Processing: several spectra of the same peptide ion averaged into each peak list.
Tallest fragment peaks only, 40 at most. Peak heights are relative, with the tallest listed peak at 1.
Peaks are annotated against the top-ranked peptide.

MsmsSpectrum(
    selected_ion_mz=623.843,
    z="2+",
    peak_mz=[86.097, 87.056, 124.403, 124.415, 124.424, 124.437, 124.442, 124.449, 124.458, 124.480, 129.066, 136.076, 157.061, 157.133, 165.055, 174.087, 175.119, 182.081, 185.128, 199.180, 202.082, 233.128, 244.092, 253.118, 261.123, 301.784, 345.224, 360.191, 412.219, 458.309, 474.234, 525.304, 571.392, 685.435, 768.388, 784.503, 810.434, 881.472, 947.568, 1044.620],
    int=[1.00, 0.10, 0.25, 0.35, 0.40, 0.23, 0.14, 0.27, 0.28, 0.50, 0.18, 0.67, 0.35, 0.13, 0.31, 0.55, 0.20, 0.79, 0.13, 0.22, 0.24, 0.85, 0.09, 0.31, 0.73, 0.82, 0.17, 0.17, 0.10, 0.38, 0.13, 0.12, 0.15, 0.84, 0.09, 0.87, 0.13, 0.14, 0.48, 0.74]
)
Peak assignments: 86.097 = L/I immonium, 87.056 = N immonium, 136.076 = Y immonium, 175.119 = y1+, 345.224 = y3+, 360.191 = int. PYV, 458.309 = y4+, 474.234 = int. PYVN, 571.392 = y5+, 685.435 = y6+, 784.503 = y7+, 947.568 = y8+, 1044.620 = y9+
Best hit: N[+0.9840]SPYVNILVAR [confident]
Elemental formula: C56H91N15O17; Cleavages seen: 8 of 10; Protein's organism: Escherichia coli; Residues the ladder does not order: N1-S2, V9-A10

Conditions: In terms of species, the sample is from Escherichia coli. How were the ions fragmented? By HCD.